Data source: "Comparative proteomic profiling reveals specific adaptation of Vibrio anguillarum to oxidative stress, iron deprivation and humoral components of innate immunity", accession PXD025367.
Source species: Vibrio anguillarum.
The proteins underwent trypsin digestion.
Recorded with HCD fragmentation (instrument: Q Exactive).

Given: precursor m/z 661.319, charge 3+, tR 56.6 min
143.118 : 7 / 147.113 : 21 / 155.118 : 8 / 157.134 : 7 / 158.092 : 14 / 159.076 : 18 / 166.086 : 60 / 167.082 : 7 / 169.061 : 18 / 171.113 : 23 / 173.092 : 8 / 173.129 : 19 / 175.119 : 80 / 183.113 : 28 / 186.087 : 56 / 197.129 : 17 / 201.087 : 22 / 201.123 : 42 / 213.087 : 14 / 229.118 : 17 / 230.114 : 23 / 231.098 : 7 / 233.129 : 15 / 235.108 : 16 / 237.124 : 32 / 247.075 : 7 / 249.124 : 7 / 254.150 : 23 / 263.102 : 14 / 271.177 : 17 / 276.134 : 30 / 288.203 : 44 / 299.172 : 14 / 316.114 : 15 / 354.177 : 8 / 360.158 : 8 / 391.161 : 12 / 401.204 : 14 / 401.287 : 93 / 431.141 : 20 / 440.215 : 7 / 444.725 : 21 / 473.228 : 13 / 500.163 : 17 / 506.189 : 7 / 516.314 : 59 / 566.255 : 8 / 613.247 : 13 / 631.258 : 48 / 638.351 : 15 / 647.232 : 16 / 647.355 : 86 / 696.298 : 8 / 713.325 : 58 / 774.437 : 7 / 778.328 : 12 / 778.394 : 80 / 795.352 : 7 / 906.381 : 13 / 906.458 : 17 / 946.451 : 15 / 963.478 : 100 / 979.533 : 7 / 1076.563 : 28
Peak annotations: 175.119 y_1 +R, 288.203 y_2 +L, 401.287 y_3 +I, 516.314 y_4 +D, 647.355 y_5 +M, 778.394 y_6 +M, 906.458 y_7 +Q, 963.478 y_8 +G, 1076.563 y_9 +L, 201.123 b_2 +LS, 401.204 b_4 +AE, 631.258 b_6 +DD, 778.328 b_7 +F, 906.381 b_8 +Q, 158.092 y_1-NH3, 271.177 y_2-NH3, 444.725 y_7-H2O++, 946.451 y_8-NH3, 183.113 b_2-H2O, 254.150 b_3-H2O, 613.247 b_6-H2O, 173.129 a_2, 143.118 LG-CO internal, 159.076 SA internal, 171.113 LG internal, 173.092 AE-CO internal, 186.087 GQ internal, 201.087 AE internal, 229.118 DI internal, 235.108 DF-CO internal, 247.075 MD internal, 263.102 DF internal, 276.134 FQ internal, 299.172 QLG internal, 316.114 AED internal, 360.158 MDI internal, 391.161 DFQ internal, 431.141 AEDD internal, 506.189 DDFQ internal
Proposed sequence: LSAEDDFQLGQMMDILR [99%]
Monoisotopic mass: 1980.9285 Da | Neutral mass: 1980.935 Da | Residues the ladder does not order: L1-S2, A3-E4